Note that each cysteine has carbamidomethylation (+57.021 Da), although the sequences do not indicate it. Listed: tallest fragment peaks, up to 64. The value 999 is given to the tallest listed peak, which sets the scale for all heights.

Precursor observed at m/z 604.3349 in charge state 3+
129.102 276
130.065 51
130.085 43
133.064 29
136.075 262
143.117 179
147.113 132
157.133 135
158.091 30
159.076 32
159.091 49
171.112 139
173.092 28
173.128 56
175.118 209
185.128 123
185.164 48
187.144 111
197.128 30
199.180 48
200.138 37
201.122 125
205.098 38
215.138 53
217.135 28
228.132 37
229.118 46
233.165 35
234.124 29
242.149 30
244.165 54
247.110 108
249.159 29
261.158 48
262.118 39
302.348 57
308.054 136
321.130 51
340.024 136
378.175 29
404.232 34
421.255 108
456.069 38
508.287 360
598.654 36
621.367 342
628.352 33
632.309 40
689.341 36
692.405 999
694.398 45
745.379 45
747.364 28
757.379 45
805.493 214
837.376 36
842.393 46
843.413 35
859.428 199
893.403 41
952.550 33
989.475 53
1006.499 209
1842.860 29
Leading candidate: FGLEQGINFIAISFVR
Conf.: 0.99
Alternatives: none
Mods: none | Monoisotopic mass: 1809.9778 Da | Error: +2.8 ppm | Intensity explained: 64% | Bond coverage: 10 of 15 | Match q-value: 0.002
Matched peaks: y_6 = 692.405, y_4 = 508.287, y_5 = 621.367, y_7 = 805.493, y_1 = 175.118, b_9 = 1006.499, b_8 = 859.428, internal GL-CO = 143.117, internal GL = 171.112, internal IA-CO = 157.133, internal IS = 201.122, internal IA = 185.128, y_3 = 421.255, internal IS-CO = 173.128, b_9-NH3 = 989.475, internal FI = 261.158, b_8-NH3 = 842.393, b_7 = 745.379, b_6 = 632.309, internal NF = 262.118, b_2 = 205.098, internal IN = 228.132, internal IN-CO = 200.138, precursor-NH3^3 = 598.654, internal FI-CO = 233.165, y_3-NH3 = 404.232, y_8 = 952.550, y_1-NH3 = 158.091, internal NF-CO = 234.124

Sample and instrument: enzyme=trypsin.